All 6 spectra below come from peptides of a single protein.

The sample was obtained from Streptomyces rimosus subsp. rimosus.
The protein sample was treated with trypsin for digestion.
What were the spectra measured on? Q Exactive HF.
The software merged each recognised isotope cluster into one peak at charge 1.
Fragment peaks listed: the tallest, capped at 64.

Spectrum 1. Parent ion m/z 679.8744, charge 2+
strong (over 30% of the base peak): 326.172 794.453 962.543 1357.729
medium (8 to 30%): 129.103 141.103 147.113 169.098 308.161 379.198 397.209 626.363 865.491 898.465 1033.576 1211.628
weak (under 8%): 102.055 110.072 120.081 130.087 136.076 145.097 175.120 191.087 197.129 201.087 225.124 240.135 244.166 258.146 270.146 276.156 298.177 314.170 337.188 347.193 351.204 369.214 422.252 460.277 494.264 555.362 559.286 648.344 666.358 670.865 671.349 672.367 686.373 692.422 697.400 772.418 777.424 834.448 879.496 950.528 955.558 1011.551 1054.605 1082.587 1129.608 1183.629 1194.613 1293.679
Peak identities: 147.113 y1 | 276.156 y2 | 626.363 y5 | 697.400 y6 | 794.453 y7 | 865.491 y8 | 962.543 y9 | 1033.576 y10 | 225.124 b2 | 326.172 b3 | 397.209 b4 | 494.264 b5 | 129.103 y1-H2O | 130.087 y1-NH3 | 258.146 y2-H2O | 777.424 y7-NH3 | 308.161 b3-H2O | 379.198 b4-H2O | 197.129 a2 | 298.177 a3 | 369.214 a4 | 670.865 parent-H2O 2+ | 141.103 int AP-CO | 169.098 int AP | 240.135 int APA | 270.146 int TAP | 337.188 int APAP | 422.252 int PAPR | 648.344 int PAPRPE | 102.055 Imm-E
Suggested sequence: (pyro)-QITAPAPAPRPEK (firm)

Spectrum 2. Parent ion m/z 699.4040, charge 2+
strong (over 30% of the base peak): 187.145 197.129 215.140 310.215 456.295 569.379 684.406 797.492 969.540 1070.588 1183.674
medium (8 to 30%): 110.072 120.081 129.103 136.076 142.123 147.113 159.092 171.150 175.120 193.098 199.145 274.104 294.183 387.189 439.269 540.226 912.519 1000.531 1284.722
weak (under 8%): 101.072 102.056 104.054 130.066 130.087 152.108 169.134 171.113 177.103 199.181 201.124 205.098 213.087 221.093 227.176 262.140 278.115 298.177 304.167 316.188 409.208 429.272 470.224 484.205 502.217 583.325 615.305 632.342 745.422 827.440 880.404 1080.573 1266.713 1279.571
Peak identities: 175.120 y1 | 456.295 y4 | 569.379 y5 | 684.406 y6 | 797.492 y7 | 912.519 y8 | 969.540 y9 | 1070.588 y10 | 1183.674 y11 | 1284.722 y12 | 215.140 b2 | 429.272 b4 | 439.269 y4-NH3 | 1266.713 y12-H2O | 197.129 b2-H2O | 310.215 b3-H2O | 187.145 a2 | 274.104 int TGD | 298.177 int TLT-H2O | 316.188 int TLT | 387.189 int LTGD
Suggested sequence: ITLTGDLDIPALR (firm)

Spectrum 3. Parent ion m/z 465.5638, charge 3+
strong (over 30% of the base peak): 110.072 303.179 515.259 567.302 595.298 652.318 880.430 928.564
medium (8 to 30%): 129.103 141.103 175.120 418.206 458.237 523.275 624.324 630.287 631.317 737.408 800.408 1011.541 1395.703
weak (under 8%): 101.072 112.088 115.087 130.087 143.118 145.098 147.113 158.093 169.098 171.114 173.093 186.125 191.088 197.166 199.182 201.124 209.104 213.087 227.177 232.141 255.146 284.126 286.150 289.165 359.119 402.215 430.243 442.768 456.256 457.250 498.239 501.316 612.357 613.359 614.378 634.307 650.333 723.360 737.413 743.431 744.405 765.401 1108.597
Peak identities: 175.120 y1 | 232.141 y2 | 303.179 y3 | 418.206 y4 | 515.259 y5 | 630.287 y6 | 458.237 b4 | 595.298 b5 | 652.318 b6 | 765.401 b7 | 880.430 b8 | 158.093 y1-NH3 | 286.150 y3-NH3 | 634.307 b6-H2O | 430.243 a4 | 567.302 a5 | 624.324 a6 | 737.408 a7 | 143.118 int GL-CO | 171.114 int GL | 213.087 int DP | 284.126 int PDA | 110.072 Imm-H | 112.088 Imm-R-NH3
Suggested sequence: TRAEHGLDPDAGR (firm)

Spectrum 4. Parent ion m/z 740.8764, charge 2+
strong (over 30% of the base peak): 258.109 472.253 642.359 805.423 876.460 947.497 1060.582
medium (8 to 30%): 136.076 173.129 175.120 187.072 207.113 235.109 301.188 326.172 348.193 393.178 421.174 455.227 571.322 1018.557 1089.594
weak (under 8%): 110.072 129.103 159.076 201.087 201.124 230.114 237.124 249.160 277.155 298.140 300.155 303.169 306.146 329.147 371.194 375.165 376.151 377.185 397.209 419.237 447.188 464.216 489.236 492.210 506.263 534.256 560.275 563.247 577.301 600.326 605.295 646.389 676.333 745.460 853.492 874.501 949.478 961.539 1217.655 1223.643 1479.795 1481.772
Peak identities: 175.120 y1 | 472.253 y4 | 571.322 y5 | 642.359 y6 | 805.423 y7 | 876.460 y8 | 947.497 y9 | 1060.582 y10 | 1223.643 y11 | 187.072 b2 | 258.109 b3 | 421.174 b4 | 534.256 b5 | 605.295 b6 | 676.333 b7 | 455.227 y4-NH3 | 159.076 a2 | 230.114 a3 | 393.178 a4 | 506.263 a5 | 577.301 a6 | 201.087 int EA | 207.113 int AY-CO | 235.109 int AY | 249.160 int YL-CO | 277.155 int YL | 298.140 int PAE | 306.146 int AAY | 348.193 int AYL | 377.185 int AAYA | 397.209 int VPAE | 136.076 Imm-Y
Suggested sequence: GEAYLAAYAVPAER (firm)

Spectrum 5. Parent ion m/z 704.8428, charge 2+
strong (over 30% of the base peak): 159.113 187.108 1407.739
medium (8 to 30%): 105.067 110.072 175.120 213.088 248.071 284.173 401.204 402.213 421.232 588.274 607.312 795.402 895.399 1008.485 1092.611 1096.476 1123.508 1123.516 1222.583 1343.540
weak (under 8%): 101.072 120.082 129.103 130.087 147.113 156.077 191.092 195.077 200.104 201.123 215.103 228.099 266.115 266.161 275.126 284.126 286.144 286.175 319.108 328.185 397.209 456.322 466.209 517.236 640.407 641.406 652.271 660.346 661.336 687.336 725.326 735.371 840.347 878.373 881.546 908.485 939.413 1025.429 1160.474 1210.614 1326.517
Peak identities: 147.113 y1 | 284.173 y2 | 421.232 y3 | 607.312 y4 | 735.371 y5 | 895.399 y6 | 1008.485 y7 | 1123.508 y8 | 1222.583 y9 | 661.336 y10 2+ | 187.108 b2 | 286.175 b3 | 401.204 b4 | 129.103 y1-H2O | 130.087 y1-NH3 | 266.161 y2-H2O | 878.373 y6-NH3 | 159.113 a2 | 215.103 int VD | 275.126 int HH | 328.185 int VDL | 101.072 Imm-Q | 110.072 Imm-H
Suggested sequence: SVVDLC(cam)QWHHK (firm)

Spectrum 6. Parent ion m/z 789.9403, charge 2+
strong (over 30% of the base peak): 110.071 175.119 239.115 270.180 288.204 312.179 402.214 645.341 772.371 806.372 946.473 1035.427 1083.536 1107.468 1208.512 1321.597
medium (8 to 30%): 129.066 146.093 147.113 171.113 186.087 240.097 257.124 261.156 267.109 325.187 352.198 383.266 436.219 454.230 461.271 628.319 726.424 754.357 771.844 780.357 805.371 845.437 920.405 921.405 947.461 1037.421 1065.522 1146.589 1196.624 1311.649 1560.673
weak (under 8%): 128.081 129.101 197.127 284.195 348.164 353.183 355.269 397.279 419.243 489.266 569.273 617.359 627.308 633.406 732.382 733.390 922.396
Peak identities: 175.119 y1 | 312.179 y2 | 569.273 y5 | 845.437 y7 | 946.473 y8 | 1083.536 y9 | 1196.624 y10 | 171.113 b2 | 270.180 b3 | 383.266 b4 | 633.406 b6 | 1065.522 y9-H2O | 355.269 a4 | 284.195 int AVL | 352.198 int LHT | 397.279 int AVLL | 110.071 Imm-H
Suggested sequence: VAVLLHTYLAADHR (firm)

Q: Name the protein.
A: Linear gramicidin synthase subunit B (lgrB1, A0ABY3YSQ8).